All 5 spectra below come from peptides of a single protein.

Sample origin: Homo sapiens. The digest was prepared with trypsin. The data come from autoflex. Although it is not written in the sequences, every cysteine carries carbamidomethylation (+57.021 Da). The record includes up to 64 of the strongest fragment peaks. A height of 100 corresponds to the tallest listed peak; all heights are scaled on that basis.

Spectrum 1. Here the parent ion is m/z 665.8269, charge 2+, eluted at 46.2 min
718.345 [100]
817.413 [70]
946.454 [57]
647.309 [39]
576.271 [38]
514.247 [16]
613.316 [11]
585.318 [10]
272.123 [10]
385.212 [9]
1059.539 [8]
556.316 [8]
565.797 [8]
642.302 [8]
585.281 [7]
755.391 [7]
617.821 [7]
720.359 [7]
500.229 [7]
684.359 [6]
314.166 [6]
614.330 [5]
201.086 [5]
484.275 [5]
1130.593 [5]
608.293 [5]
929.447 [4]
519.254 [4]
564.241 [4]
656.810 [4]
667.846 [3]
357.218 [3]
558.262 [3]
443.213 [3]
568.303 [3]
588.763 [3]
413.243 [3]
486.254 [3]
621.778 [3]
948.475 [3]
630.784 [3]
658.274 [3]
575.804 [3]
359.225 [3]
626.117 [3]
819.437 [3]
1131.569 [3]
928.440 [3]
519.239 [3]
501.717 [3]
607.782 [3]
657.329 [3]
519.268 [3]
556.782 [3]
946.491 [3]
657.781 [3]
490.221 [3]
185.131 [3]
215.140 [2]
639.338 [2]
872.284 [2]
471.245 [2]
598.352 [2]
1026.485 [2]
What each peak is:
519.254	y5+
576.271	y6+ +G
647.309	y7+ +A
718.345	y8+ +A
817.413	y9+ +V
946.454	y10+ +E
1059.539	y11+ +I
565.797	y12++ +A
201.086	b2+ +AE
272.123	b3+ +A
385.212	b4+ +I
514.247	b5+ +E
613.316	b6+ +V
684.359	b7+ +A
755.391	b8+ +A
558.262	y6-H2O+
928.440	y10-H2O+
556.782	y12-H2O++
486.254	a5+
585.318	a6+
443.213	int(EAIE)
Peptide: AEAIEVAAGESAGR
Match confidence: 0.99

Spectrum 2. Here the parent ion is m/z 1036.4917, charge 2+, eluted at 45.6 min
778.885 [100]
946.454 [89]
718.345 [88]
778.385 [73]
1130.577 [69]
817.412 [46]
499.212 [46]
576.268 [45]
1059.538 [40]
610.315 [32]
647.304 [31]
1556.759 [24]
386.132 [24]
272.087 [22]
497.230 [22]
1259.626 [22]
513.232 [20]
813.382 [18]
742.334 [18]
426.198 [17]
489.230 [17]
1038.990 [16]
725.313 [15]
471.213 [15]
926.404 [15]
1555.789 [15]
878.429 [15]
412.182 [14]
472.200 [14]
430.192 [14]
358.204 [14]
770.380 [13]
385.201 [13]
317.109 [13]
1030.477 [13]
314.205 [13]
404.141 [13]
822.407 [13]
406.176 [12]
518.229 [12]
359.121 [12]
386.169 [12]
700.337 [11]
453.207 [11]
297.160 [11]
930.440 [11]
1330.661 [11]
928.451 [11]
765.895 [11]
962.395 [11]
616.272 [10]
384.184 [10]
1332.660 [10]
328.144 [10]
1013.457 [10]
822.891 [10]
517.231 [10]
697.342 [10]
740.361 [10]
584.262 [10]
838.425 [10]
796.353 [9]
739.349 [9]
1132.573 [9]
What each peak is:
576.268	y6+
647.304	y7+ +A
718.345	y8+ +A
817.412	y9+ +V
946.454	y10+ +E
1059.538	y11+ +I
1130.577	y12+ +A
1259.626	y13+ +E
1330.661	y14+ +A
778.385	y16++ +PQ
317.109	b4+
430.192	b5+ +L
517.231	b6+ +S
742.334	b8+ +PQ
813.382	b9+ +A
1013.457	b11+ +EA
700.337	y8-H2O+
928.451	y10-H2O+
412.182	b5-H2O+
499.212	b6-H2O+
725.313	b8-NH3+
796.353	b9-NH3+
489.230	a6+
384.184	int(SPQA)
426.198	int(PQAE)
497.230	int(PQAEA)
610.315	int(PQAEAI)
778.885	y16++ iso1
Peptide: GDGSLSPQAEAIEVAAGESAGR
Match confidence: 0.99

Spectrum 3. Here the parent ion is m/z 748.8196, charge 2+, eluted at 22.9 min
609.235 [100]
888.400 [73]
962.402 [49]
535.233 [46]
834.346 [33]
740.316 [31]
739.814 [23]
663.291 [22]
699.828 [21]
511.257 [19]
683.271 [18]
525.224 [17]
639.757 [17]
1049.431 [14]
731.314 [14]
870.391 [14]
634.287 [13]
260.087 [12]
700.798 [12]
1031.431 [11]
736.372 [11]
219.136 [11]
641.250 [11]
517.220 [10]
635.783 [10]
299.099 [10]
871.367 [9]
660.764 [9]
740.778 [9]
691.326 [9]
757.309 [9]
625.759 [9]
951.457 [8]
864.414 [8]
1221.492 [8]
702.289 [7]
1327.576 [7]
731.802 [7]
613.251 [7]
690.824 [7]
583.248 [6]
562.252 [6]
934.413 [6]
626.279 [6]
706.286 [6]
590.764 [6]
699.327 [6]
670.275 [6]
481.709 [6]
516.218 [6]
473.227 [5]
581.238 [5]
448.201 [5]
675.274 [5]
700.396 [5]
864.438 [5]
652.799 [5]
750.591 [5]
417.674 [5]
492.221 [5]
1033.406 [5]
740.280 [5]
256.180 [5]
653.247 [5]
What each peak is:
219.136	y2+ +SL
448.201	y5+ +GDG
535.233	y6+ +S
663.291	y7+ +Q
888.400	y9+ +PQ
256.180	b2+ +RV
609.235	b5+ +S[+79.9663]GE
706.286	b6+ +P
834.346	b7+ +Q
417.674	b7++
962.402	b8+ +Q
481.709	b8++
1049.431	b9+ +S
525.224	b9++
1221.492	b11+ +GD
639.757	b12++ +G
683.271	b13++ +S
517.220	y6-H2O+
870.391	y9-H2O+
871.367	y9-NH3+
511.257	b5-H3PO4+
736.372	b7-H3PO4+
864.438	b8-H3PO4+
951.457	b9-H3PO4+
1031.431	b9-H2O+
516.218	b9-H2O++
562.252	b11-H3PO4++
590.764	b12-H3PO4++
634.287	b13-H3PO4++
581.238	a5+
934.413	a8+
699.828	precursor-H3PO4++
739.814	precursor-H2O++
260.087	int(SGD)
613.251	int(PQQSGD)
740.316	precursor-H2O++ iso1
Peptide: RVS[+79.9663]GEPQQSGDGSL
Match confidence: 0.99

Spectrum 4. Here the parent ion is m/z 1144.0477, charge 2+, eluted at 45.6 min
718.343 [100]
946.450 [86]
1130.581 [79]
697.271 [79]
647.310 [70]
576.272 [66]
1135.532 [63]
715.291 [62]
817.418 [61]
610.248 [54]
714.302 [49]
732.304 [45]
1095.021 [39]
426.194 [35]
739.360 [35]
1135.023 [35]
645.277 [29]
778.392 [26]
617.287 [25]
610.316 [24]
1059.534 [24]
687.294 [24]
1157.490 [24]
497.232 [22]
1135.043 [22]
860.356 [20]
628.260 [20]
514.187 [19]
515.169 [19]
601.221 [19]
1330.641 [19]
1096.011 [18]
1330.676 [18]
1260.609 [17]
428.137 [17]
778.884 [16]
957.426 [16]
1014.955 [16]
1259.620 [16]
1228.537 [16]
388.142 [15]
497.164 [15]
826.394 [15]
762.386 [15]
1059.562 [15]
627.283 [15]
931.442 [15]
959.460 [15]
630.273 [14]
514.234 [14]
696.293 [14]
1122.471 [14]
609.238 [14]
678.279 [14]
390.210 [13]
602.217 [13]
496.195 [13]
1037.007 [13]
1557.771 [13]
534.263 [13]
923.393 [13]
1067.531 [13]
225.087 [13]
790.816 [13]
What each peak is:
390.210	y4+
576.272	y6+ +GE
647.310	y7+ +A
718.343	y8+ +A
817.418	y9+ +V
946.450	y10+ +E
1059.534	y11+ +I
1130.581	y12+ +A
1259.620	y13+ +E
1330.676	y14+ +A
778.392	y16++ +PQ
388.142	b4+
645.277	b7+ +GSL
732.304	b8+ +S
957.426	b10+ +PQ
1157.490	b12+ +AE
1228.537	b13+ +A
630.273	y7-NH3+
428.137	b5-NH3+
514.187	b6-H2O+
515.169	b6-NH3+
627.283	b7-H2O+
628.260	b7-NH3+
714.302	b8-H2O+
715.291	b8-NH3+
617.287	a7+
1135.043	precursor-H2O++
1135.532	precursor-NH3++
426.194	int(PQAE)
497.232	int(PQAEA)
610.316	int(PQAEAI)
Peptide: QSGDGSLSPQAEAIEVAAGESAGR
Match confidence: 0.99

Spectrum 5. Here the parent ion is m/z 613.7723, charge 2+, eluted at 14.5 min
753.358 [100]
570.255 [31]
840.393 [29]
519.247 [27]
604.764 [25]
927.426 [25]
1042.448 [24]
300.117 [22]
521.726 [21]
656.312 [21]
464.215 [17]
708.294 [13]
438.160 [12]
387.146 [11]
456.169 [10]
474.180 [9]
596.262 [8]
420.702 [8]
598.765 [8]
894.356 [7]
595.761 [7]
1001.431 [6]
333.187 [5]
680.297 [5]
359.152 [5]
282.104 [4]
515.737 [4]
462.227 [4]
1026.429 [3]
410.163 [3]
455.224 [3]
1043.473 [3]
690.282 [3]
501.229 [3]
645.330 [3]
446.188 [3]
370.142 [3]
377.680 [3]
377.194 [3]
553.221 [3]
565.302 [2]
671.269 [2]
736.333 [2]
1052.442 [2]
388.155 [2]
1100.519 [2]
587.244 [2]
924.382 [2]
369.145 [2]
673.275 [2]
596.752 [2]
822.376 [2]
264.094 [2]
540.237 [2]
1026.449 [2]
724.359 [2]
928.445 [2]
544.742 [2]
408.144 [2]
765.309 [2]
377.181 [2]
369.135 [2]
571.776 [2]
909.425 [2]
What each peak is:
333.187	y3+ +ASR
462.227	y4+ +E
519.247	y5+ +G
656.312	y6+ +H
753.358	y7+ +P
377.181	y7++
840.393	y8+ +S
420.702	y8++
927.426	y9+ +S
464.215	y9++
1042.448	y10+ +D
521.726	y10++
570.255	y11++ +P
300.117	b3+ +SPD
387.146	b4+ +S
474.180	b5+ +S
708.294	b7+ +PH
765.309	b8+ +G
894.356	b9+ +E
1052.442	b11+ +AS
736.333	y7-NH3+
822.376	y8-H2O+
909.425	y9-H2O+
282.104	b3-H2O+
369.145	b4-H2O+
456.169	b5-H2O+
553.221	b6-H2O+
690.282	b7-H2O+
359.152	a4+
446.188	a5+
680.297	a7+
604.764	precursor-H2O++
Peptide: SPDSSPHGEASR
Match confidence: 0.99

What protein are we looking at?
Chloride intracellular channel protein 6 (CLIC6, Q96NY7).

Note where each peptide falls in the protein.
RVSGEPQQSGDGSL (291-304), QSGDGSLSPQAEAIEVAAGESAGR (298-321), GDGSLSPQAEAIEVAAGESAGR (300-321), AEAIEVAAGESAGR (308-321), SPDSSPHGEASR (393-404).

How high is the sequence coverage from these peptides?
43 of the 704 residues, or 6%.